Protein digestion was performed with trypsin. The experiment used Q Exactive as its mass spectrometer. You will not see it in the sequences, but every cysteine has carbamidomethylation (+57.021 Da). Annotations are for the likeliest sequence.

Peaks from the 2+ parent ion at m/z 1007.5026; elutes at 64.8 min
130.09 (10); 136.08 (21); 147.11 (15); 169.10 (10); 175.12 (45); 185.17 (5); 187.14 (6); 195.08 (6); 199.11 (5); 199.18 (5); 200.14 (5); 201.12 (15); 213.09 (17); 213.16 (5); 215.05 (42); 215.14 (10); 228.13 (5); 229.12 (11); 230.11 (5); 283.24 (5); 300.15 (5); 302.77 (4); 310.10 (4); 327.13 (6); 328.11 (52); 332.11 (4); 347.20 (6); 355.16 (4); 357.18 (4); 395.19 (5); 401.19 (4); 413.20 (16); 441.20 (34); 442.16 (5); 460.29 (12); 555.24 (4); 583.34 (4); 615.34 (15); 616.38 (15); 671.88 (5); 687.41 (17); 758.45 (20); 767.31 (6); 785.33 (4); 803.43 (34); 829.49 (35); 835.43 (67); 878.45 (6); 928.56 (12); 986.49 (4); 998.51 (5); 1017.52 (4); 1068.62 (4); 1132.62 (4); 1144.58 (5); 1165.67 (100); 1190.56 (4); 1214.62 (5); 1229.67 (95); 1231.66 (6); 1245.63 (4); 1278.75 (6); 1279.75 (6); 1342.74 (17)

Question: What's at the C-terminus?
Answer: Arginine (R)

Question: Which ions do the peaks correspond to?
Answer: y1 +R (175.12); y3 +TA (347.20); y4 +L (460.29); y6 +GV (616.38); y7 +A (687.41); y8 +A (758.45); y9 +A (829.49); y10 +V (928.56); y12 +GM[Oxidation] (1132.62); y13 +P (1229.67); y13(2+) (615.34); y14 +L (1342.74); y14(2+) (671.88); y17(2+) +PDD (835.43); b7 (785.33); y12-64 (1068.62); y13-64 (1165.67); y13-64(2+) (583.34); y14-64 (1278.75); y17-64(2+) (803.43); b2-18 (213.09); b3-18 (327.13); b3-17 (328.11); b7-18 (767.31); int. VL-28 (185.17); int. LT-28 (187.14); int. DL-28 (201.12); int. VL (213.16); int. LT (215.14); int. AGV (228.13); int. DL (229.12); int. PGM[Oxidation]V (401.19); int. PDDL (441.20); int. NPDD (442.16); y14-64 iso1 (1279.75)

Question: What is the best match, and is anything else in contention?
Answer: ETNPDDLPGM[Oxidation]VAAAGVLTAR
Estimated confidence: very strong
Close rivals: nothing close

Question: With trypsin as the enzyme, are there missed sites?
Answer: Zero.

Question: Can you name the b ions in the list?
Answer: b7.

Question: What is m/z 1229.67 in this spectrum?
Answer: Assignment for m/z 1229.67: y13, i.e. the last 13 residues (PGMVAAAGVLTAR), charge 1+.